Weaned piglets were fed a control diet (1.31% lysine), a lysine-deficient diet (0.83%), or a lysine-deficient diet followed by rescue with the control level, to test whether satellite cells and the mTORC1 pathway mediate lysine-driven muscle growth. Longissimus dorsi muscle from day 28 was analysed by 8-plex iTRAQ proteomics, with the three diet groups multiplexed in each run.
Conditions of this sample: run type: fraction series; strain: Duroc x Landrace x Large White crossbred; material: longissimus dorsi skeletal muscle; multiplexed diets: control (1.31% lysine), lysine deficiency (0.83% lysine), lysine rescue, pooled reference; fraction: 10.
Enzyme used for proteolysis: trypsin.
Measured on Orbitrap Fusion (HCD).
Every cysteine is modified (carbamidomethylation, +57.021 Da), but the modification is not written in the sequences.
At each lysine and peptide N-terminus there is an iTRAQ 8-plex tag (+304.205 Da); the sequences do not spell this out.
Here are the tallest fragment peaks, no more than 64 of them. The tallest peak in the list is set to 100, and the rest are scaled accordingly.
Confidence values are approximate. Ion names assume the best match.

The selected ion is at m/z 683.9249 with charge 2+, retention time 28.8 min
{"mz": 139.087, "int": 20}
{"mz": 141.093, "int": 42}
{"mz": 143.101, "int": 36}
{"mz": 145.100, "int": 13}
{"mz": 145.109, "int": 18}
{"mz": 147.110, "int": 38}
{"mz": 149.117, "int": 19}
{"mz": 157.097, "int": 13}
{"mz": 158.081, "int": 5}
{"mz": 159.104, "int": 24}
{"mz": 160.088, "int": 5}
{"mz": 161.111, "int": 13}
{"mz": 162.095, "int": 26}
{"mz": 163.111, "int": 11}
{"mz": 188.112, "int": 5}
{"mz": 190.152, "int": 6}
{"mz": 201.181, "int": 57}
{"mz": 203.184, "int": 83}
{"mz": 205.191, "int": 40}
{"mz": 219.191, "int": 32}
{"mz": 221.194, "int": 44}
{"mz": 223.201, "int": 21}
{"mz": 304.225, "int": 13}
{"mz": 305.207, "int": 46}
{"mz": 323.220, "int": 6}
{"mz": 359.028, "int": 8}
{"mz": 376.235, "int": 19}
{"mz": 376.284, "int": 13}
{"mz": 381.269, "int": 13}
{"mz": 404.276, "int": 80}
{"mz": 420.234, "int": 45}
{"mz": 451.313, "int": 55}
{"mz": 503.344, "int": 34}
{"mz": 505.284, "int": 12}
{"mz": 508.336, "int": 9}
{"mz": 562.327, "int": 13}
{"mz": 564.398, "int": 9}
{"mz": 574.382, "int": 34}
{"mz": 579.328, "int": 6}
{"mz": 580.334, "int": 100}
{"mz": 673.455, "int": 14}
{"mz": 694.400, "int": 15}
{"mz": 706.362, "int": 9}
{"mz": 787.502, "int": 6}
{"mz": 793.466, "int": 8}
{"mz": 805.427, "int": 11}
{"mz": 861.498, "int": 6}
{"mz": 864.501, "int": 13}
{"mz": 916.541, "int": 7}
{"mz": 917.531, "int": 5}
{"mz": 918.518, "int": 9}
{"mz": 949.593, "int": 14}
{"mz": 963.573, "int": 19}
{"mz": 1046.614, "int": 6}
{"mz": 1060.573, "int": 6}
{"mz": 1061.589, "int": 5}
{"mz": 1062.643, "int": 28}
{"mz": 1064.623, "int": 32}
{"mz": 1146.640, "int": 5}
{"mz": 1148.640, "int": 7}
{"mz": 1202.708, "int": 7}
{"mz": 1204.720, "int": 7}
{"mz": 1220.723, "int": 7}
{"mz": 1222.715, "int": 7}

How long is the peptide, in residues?
7 residues in total.

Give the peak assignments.
451.313 -> y1 +K, 694.400 -> y3 +NE, 793.466 -> y4 +V, 864.501 -> y5 +A, 963.573 -> y6 +V, 404.276 -> b1 +V, 503.344 -> b2 +V, 574.382 -> b3 +A, 673.455 -> b4 +V, 787.502 -> b5 +N, 916.541 -> b6 +E, 376.284 -> a1

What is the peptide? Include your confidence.
- VVAVNEK	99%

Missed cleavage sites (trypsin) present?
None present.

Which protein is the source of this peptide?
Titin (A0A480SN35), residues 17978 to 17984; the same sequence is also encoded elsewhere (other genes: 20).

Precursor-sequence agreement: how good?
The error is -6.5 ppm relative to the theoretical m/z of 683.9293.